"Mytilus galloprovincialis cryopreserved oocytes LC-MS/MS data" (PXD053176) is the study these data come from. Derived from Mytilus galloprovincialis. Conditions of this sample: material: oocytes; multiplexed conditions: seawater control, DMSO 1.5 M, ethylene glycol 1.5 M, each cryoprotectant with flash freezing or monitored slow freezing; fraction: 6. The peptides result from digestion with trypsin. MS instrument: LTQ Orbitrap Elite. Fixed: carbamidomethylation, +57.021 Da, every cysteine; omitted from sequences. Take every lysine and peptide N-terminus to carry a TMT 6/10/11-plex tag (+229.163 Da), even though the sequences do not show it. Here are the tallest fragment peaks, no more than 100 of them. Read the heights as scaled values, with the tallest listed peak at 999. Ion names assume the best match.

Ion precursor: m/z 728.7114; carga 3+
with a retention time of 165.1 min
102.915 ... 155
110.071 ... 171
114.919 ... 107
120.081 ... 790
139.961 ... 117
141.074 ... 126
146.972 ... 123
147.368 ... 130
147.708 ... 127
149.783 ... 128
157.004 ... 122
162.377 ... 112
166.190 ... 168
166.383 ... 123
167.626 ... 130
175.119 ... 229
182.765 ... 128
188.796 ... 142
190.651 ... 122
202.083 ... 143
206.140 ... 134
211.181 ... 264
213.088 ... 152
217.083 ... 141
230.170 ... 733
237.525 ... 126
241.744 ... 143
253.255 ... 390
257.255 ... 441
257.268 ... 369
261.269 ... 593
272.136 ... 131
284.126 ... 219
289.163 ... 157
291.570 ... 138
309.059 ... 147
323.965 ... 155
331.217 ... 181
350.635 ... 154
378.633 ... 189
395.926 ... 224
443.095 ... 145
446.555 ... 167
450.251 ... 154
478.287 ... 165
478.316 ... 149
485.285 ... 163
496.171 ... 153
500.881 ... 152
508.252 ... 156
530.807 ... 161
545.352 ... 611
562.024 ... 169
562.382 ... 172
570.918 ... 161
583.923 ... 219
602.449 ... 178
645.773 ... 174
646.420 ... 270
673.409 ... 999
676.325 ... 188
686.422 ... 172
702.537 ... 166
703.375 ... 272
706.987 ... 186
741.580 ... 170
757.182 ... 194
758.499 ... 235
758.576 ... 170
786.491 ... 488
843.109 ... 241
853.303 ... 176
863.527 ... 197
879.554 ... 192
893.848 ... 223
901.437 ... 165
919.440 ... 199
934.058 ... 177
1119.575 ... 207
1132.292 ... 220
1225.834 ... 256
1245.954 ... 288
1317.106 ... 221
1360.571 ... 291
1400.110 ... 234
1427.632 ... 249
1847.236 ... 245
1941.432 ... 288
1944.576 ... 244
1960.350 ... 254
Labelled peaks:
175.12,y1
289.16,y3
703.38,y7
919.44,y9
331.22,b1
545.35,b3
673.41,b4
786.49,b5
272.14,y3-NH3
485.29,y5-H2O
901.44,y9-H2O
758.50,a5
120.08,immonium F
230.17,whole tag
Top candidate: TITQLNSMFSEAETLGGR
Conf.: fairly high
Mods: only the fixed ones | Molecular formula: C90[13C]4H155N24[15N]O32S | Calculated mass: 2183.1095 Da | Precursor error: +1.3 ppm | Explained intensity: 27% | Protein: Ras modification protein ERF4 (MGAL_10B035129, A0A8B6BKG7) | Taxon: Mytilus galloprovincialis